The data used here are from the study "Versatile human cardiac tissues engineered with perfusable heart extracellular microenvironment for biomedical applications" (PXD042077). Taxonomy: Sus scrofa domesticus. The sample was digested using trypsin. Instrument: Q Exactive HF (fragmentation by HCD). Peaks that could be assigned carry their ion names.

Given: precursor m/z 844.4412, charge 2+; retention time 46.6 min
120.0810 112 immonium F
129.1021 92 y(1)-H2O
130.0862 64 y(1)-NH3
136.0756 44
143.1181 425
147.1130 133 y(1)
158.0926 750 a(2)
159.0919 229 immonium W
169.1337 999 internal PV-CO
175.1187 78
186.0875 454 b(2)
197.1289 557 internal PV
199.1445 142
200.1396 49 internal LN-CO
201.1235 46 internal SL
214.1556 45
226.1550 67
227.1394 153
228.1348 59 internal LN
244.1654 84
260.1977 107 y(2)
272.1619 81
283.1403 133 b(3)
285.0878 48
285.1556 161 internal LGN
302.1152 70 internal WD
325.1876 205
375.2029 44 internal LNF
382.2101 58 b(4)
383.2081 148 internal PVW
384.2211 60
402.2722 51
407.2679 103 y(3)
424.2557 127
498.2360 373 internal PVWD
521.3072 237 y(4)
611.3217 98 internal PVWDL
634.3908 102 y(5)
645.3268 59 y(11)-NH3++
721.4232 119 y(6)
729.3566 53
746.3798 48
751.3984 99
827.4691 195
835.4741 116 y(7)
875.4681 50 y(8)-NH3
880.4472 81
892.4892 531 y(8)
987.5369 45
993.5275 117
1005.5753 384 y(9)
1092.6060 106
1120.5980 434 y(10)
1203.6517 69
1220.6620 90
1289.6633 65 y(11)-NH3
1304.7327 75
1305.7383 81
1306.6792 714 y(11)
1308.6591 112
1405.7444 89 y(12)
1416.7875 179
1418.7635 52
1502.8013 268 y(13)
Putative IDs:
* [+57.0215]-GAPVWDLGNSLNFLK (about even)
Observed mass: 1686.868 Da